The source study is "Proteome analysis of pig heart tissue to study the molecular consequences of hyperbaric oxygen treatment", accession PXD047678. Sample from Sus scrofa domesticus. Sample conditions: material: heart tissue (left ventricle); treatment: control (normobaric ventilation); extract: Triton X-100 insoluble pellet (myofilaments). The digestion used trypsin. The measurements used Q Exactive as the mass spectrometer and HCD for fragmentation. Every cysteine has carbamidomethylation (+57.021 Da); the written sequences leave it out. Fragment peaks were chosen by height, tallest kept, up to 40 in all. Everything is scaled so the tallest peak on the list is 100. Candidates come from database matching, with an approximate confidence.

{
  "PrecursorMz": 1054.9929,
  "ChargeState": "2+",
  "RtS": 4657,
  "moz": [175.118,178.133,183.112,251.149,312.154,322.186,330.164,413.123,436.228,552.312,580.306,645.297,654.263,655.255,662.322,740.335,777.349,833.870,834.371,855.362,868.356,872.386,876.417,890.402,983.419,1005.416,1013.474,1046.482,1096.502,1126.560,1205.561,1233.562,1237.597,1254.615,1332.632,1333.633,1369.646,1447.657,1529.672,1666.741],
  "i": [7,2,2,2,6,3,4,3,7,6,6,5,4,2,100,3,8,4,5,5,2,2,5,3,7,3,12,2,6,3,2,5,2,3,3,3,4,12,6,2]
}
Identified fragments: y1 = 175.12, y2 = 322.19, y3 = 436.23, y5 = 662.32, y6 = 777.35, y7 = 876.42, y8 = 1013.47, y9 = 1126.56, y10 = 1254.62, y11 = 1369.65, y12 = 1529.67, y13 = 1666.74, y13^2+ = 833.87, y14^2+ = 890.40, b3 = 330.16, b5 = 580.31, b6 = 740.34, b7 = 855.36, b8 = 983.42, b9 = 1096.50, b10 = 1233.56, b11 = 1332.63, b12 = 1447.66, y5-NH3 = 645.30, y10-NH3 = 1237.60, b2-H2O = 183.11, b3-H2O = 312.15, a5 = 552.31, a10 = 1205.56, precursor-NH3^2+ = 1046.48, int. LH = 251.15, int. HCD = 413.12, y13^2+ iso1 = 834.37, b11 iso1 = 1333.63
Possible identities: {"LSELHCDQLHVDPENFR": "99%"}
Elemental formula: C90H137N27O30S; Precursor error: -1.6 ppm; Intensity explained: 94%; Neutral mass: 2107.971 Da; Stretches of unproven order: L1-E3, P13-E14